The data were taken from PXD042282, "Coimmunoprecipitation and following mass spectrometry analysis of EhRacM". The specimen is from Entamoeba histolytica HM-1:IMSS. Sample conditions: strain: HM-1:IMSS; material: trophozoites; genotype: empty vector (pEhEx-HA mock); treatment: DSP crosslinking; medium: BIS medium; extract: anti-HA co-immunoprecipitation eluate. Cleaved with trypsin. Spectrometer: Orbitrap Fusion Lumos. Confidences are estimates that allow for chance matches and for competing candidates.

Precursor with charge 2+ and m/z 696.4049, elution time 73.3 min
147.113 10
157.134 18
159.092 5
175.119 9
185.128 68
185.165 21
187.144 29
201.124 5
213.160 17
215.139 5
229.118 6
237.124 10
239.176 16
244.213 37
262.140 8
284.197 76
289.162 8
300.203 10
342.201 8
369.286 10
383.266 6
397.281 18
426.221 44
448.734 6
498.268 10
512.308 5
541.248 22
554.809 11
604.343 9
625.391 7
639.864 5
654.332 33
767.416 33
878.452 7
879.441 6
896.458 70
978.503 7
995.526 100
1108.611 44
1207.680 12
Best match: LAVIVEILDHNR - 0.99
Monoisotopic mass: 1390.7932 Da | Precursor mass error: +1.4 ppm | Share of listed intensity explained: 83% | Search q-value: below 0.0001 | Observed mass: 1390.795 Da | Residues whose order the peaks leave open: none
Explained peaks:
147.113 10 none
157.134 18 a2+
159.092 5 none
175.119 9 y1+
185.128 68 b2+
185.165 21 int VI-CO
187.144 29 none
201.124 5 int VE-CO
213.160 17 int VI
215.139 5 none
229.118 6 int VE
237.124 10 none
239.176 16 none
244.213 37 none
262.140 8 none
284.197 76 b3+
289.162 8 y2+
300.203 10 none
342.201 8 int IVE
369.286 10 a4+
383.266 6 int AVIV
397.281 18 b4+
426.221 44 y3+
448.734 6 y7++
498.268 10 y8++
512.308 5 none
541.248 22 y4+
554.809 11 y9++
604.343 9 y10++
625.391 7 b6+
639.864 5 y11++
654.332 33 y5+
767.416 33 y6+
878.452 7 y7-H2O+
879.441 6 none
896.458 70 y7+
978.503 7 y8-NH3+
995.526 100 y8+
1108.611 44 y9+
1207.680 12 y10+